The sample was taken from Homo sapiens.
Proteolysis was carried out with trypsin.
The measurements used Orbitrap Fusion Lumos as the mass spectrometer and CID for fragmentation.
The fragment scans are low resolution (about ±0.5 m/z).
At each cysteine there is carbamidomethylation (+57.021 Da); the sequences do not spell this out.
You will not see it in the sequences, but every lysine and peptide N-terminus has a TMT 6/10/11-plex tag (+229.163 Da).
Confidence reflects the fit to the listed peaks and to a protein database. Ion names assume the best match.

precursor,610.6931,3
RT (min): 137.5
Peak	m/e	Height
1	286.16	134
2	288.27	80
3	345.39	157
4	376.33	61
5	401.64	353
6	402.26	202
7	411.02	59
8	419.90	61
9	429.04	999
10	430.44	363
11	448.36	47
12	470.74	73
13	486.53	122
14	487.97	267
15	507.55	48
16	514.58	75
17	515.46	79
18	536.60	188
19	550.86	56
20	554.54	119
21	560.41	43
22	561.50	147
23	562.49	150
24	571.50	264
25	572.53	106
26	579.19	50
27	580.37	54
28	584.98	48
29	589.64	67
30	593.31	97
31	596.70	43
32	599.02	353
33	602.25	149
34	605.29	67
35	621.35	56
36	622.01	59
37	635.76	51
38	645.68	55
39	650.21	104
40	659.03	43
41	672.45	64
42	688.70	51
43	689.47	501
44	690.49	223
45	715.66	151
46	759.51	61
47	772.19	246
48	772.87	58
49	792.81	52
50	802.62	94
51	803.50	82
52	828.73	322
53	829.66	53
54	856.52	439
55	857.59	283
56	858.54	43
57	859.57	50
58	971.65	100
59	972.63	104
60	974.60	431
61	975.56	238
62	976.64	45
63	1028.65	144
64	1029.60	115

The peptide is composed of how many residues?
15 amino acid residues.

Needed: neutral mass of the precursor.
The calculation (m/z − 1.00728) × 3 returns 1829.057 Da.

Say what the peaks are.
288.27 [y2], 514.58 [y4], 571.50 [y5], 759.51 [y7], 856.52 [y8], 429.04 [y8^2], 971.65 [y9], 486.53 [y9^2], 1028.65 [y10], 448.36 [b2], 561.50 [b3], 689.47 [b4], 345.39 [b4^2], 802.62 [b5], 859.57 [b6], 974.60 [b7], 487.97 [b7^2], 536.60 [b8^2], 659.03 [b11^2], 715.66 [b12^2], 772.19 [b13^2], 828.73 [b14^2], 562.49 [y11-18^2], 430.44 [b6^2 or b2-18], 572.53 [y5+i], 690.49 [b4+i], 857.59 [y8+i], 975.56 [b7+i], 1029.60 [y10+i]

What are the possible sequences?
FALQLGDPSTGLLIR
ID confidence: 99%

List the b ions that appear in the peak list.
b2, b3, b4, b5, b6, b7, b8, b11, b12, b13 and b14.

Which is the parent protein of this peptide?
tRNA 2'-phosphotransferase 1 (TRPT1, Q86TN4), residues 87 to 101.

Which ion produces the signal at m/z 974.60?
m/z 974.60 is due to b7, that is, the first 7 residues (FALQLGD), charge 1+.

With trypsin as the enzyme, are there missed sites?
None present.